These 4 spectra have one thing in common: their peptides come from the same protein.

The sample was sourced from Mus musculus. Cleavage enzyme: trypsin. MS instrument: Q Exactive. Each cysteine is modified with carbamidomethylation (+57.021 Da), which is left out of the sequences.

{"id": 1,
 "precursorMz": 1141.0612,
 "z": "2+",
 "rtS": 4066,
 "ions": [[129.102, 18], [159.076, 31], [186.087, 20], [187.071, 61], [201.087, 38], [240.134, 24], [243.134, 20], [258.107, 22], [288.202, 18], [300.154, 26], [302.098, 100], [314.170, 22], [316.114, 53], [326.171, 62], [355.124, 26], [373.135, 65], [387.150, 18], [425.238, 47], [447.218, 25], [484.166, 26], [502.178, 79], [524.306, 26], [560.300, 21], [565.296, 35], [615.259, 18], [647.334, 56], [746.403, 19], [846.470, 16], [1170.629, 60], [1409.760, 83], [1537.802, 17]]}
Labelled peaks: y4 447.218, y5 +L 560.300, y6 +S 647.334, y7 +V 746.403, y11 1170.629, y14 +PAA 1409.760, b2 +DA 187.071, b3 +D 302.098, b4 +A 373.135, b5 +E 502.178, b6 +I 615.259, y1-H2O 129.102, b4-H2O 355.124, b5-H2O 484.166, a2 159.076, int AN 186.087, int AE 201.087, int APA 240.134, int EI 243.134, int ADA 258.107, int IEG 300.154, int AEI 314.170, int DAE 316.114, int PLD 326.171, int ADAE 387.150, int PLDV 425.238, int PLDVV 524.306, int PAAPLD 565.296
Matches:
  DADAEIEGAPAAPLDVVSLDANK, 0.99

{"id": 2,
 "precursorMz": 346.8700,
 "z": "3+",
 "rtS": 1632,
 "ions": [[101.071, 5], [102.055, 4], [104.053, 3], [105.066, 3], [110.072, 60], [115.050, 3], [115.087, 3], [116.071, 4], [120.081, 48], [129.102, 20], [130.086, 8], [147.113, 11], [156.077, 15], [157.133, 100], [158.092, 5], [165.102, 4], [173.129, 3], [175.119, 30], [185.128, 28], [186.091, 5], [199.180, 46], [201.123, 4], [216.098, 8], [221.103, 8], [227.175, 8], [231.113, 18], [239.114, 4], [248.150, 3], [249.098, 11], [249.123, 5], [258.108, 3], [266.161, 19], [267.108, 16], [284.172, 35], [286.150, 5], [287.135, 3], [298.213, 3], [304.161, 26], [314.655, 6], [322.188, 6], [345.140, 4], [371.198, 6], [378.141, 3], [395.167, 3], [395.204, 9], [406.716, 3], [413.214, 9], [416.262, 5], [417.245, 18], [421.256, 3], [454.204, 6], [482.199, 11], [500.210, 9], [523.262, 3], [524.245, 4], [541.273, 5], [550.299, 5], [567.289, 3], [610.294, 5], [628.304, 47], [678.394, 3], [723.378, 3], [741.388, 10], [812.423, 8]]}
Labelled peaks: y1 +K 147.113, y2 +H 284.172, y3 +E 413.214, y4 +Q 541.273, y5 +S 628.304, y5++ 314.655, y6 +L 741.388, y6++ 371.198, y7 +A 812.423, y7++ 406.716, b2 +LL 227.175, b3 +A 298.213, y1-H2O 129.102, y1-NH3 130.086, y2-H2O 266.161, y3-H2O 395.204, y4-H2O 523.262, y4-NH3 524.245, y5-H2O 610.294, y6-H2O 723.378, a2 199.180, int SQE 345.140, int QEH 395.167, int SQEH 482.199, Q immonium 101.071, E immonium 102.055, H immonium 110.072
Matches:
  LLALSQEHK, 0.99

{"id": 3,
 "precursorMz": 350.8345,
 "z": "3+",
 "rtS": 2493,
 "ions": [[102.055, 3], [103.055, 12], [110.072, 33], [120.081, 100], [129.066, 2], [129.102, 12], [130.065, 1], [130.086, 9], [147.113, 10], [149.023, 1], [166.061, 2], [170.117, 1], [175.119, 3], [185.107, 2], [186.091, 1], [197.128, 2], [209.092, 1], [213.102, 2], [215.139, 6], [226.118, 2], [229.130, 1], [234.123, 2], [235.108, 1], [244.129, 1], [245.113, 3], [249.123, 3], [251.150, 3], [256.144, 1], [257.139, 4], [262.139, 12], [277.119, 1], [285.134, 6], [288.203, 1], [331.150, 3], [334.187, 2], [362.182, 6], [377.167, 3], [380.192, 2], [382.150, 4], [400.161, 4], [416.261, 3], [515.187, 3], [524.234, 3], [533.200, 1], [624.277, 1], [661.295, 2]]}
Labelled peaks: y1 +K 147.113, y2 +D 262.139, y3 +D 377.167, y4 +F 524.234, y5 +H 661.295, y5++ 331.150, b2 +FE 277.119, y1-H2O 129.102, y1-NH3 130.086, y2-H2O 244.129, y2-NH3 245.113, a2 249.123, int IH 251.150, int HF-CO 257.139, int HF 285.134, int EIH-H2O 362.182, int EIH 380.192, int HFD 400.161, int HFDD 515.187, E immonium 102.055, H immonium 110.072, F immonium 120.081
Matches:
  FEIHFDDK, 0.99

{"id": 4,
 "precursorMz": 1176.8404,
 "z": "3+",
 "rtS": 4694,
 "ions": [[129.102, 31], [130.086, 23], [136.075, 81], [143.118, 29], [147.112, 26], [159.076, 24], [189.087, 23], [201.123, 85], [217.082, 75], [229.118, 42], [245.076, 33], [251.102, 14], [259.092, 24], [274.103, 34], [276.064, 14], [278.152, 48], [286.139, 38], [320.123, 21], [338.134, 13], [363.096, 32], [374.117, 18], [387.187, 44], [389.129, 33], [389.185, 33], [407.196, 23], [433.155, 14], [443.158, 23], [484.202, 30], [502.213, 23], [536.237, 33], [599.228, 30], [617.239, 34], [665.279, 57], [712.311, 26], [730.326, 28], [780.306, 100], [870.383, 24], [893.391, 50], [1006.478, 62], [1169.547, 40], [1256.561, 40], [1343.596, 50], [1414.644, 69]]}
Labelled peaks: y1 +K 147.112, y2 +M 278.152, y3 +E 407.196, y4 +E 536.237, y5 +E 665.279, y6 +D 780.306, y7 +I 893.391, y8 +L 1006.478, y9 +Y 1169.547, y10 +S 1256.561, y11 +S 1343.596, y12 +A 1414.644, b2 +DL 229.118, b3 +G 286.139, b4 +T 387.187, b5 +D 502.213, b6 +D 617.239, b7 +L 730.326, y1-H2O 129.102, y1-NH3 130.086, y3-H2O 389.185, b5-H2O 484.202, b6-H2O 599.228, b7-H2O 712.311, b9-H2O 870.383, a2 201.123, int GT 159.076, int TD-CO 189.087, int TD 217.082, int DE 245.076, int YS 251.102, int EE 259.092, int GTD 274.103, int CD 276.064, int SSY-H2O 320.123, int SSY 338.134, int SCD 363.096, int DEE 374.117, int GTDD 389.129, int TDTD 433.155, Y immonium 136.075
Matches:
  DLGTDDLGTYSCDVTDTDGIASSYLIDEEEMK, 0.99

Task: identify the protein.
Myomesin-1 (Myom1, Q62234).